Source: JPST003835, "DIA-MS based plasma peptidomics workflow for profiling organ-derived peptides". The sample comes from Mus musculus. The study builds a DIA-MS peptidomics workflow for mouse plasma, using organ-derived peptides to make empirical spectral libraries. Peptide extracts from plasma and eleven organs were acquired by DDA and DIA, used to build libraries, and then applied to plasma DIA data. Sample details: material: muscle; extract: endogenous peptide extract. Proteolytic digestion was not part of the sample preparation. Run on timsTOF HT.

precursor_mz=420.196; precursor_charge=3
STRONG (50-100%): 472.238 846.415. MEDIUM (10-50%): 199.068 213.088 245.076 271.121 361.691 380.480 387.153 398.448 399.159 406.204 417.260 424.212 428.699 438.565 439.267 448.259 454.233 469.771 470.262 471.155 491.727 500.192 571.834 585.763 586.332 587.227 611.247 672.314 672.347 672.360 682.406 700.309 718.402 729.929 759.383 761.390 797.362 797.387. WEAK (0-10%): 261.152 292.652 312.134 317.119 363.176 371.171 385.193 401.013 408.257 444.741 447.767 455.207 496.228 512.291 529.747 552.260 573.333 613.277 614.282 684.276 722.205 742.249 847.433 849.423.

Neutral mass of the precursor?
Evaluating 3 × (m/z − 1.00728) gives 1257.566 Da.

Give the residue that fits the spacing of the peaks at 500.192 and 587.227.
The two peaks differ by 87.035; this matches serine (S), residue mass 87.032.

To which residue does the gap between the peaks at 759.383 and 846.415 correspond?
Delta = 87.032; match: serine (S) (residue mass 87.032).

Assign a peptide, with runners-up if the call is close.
{"AEDPSSSHMGIK": "99%"}

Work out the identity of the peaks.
{"387.153": "DPSS internal", "399.159": "SSSH internal", "448.259": "y4+", "472.238": "y9++", "500.192": "b5+", "529.747": "y10++", "585.763": "y11-NH3++", "587.227": "b6+", "672.347": "y6+", "759.383": "y7+", "846.415": "y8+"}

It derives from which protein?
Seminal vesicle secretory protein 5 (Svs5, P30933), residues 30 to 41.

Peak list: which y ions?
y4, y6, y7, y8, y9 and y10.